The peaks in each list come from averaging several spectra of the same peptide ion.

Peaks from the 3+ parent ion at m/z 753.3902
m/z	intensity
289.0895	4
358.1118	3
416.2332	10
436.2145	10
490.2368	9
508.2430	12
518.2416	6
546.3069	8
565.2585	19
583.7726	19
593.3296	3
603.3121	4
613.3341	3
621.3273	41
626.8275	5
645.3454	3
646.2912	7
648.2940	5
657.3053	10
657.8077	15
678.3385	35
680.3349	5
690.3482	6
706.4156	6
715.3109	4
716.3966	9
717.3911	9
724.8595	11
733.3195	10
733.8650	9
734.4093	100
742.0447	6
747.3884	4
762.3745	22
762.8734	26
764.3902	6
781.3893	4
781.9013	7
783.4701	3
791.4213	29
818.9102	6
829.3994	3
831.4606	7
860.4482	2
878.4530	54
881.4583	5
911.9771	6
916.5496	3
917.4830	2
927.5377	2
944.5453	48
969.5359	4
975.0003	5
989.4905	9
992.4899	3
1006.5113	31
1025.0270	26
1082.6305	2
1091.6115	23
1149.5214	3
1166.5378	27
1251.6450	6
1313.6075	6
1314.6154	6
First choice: EHLQLLPLFC[Carbamidomethyl]Q[Deamidated]SLLEMGTK
How sure: 99%
Chemical formula: C101H164N24O30S2 | Explained intensity: 65%
Fragment ions:
289.0895	4	unknown
358.1118	3	unknown
416.2332	10	b7++
436.2145	10	y4+
490.2368	9	b4-H2O+
508.2430	12	b4+
518.2416	6	int. PLFC[Carbamidomethyl]
546.3069	8	b9++
565.2585	19	y5+
583.7726	19	unknown
593.3296	3	a5+
603.3121	4	b5-H2O+
613.3341	3	unknown
621.3273	41	b5+
626.8275	5	unknown
645.3454	3	unknown
646.2912	7	unknown
648.2940	5	unknown
657.3053	10	unknown
657.8077	15	y11++
678.3385	35	y6+
680.3349	5	unknown
690.3482	6	unknown
706.4156	6	a6+
715.3109	4	unknown
716.3966	9	b6-H2O+
717.3911	9	b6-NH3+
724.8595	11	unknown
733.3195	10	unknown
733.8650	9	unknown
734.4093	100	b6+
742.0447	6	unknown
747.3884	4	unknown
762.3745	22	unknown
762.8734	26	y13++
764.3902	6	unknown
781.3893	4	unknown
781.9013	7	b13-H2O++
783.4701	3	unknown
791.4213	29	y7+
818.9102	6	unknown
829.3994	3	unknown
831.4606	7	b7+
860.4482	2	y8-H2O+
878.4530	54	y8+
881.4583	5	unknown
911.9771	6	unknown
916.5496	3	a8+
917.4830	2	unknown
927.5377	2	unknown
944.5453	48	b8+
969.5359	4	unknown
975.0003	5	unknown
989.4905	9	y9-H2O+
992.4899	3	unknown
1006.5113	31	unknown
1025.0270	26	unknown
1082.6305	2	unknown
1091.6115	23	b9+
1149.5214	3	y10-H2O+
1166.5378	27	unknown
1251.6450	6	b10+
1313.6075	6	unknown
1314.6154	6	unknown

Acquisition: Taxonomy: Zea mays. Method used for fragmentation: CID.